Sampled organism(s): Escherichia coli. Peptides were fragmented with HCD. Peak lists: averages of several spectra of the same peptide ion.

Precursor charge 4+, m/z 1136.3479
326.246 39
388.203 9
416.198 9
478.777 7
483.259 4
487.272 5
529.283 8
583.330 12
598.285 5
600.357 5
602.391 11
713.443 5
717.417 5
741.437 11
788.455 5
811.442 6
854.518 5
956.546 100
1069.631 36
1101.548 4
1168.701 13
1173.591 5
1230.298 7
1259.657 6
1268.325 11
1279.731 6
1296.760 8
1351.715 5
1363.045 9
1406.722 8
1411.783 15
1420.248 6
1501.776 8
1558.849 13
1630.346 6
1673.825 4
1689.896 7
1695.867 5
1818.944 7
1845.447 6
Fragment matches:
y5	602.39
y6 +D	717.42
y7 +A	788.46
y9 +PA	956.55
y9^2	478.78
y10 +I	1069.63
y11 +V	1168.70
y12 +Q	1296.76
y13 +D	1411.78
y14 +F	1558.85
y15 +M	1689.90
y16 +E	1818.94
y32^3	1173.59
y34^3 +GL	1230.30
b3 +LLV	326.25
b8	741.44
b9 +I	854.52
y12-NH3	1279.73
a8	713.44
internal-PAADK	483.26
internal-PAADKD	598.29
Best candidate: LLVMGGGIIGLEMGTVYHALGSQIDVVEMFDQVIPAADKDIVK [90%]
Modified residues: none; Molecular formula: C204H333N49O61S3; Explained intensity: 70%; Bond coverage: 15 of 42; Source protein: Dihydrolipoyl dehydrogenase (lpdA, P0A9P0); Location: 178-220; Taxon: Escherichia coli; Residues whose order the peaks leave open: L1-V3, M4-I8, G10-L11, E12-V27, P35-A36, K39-K43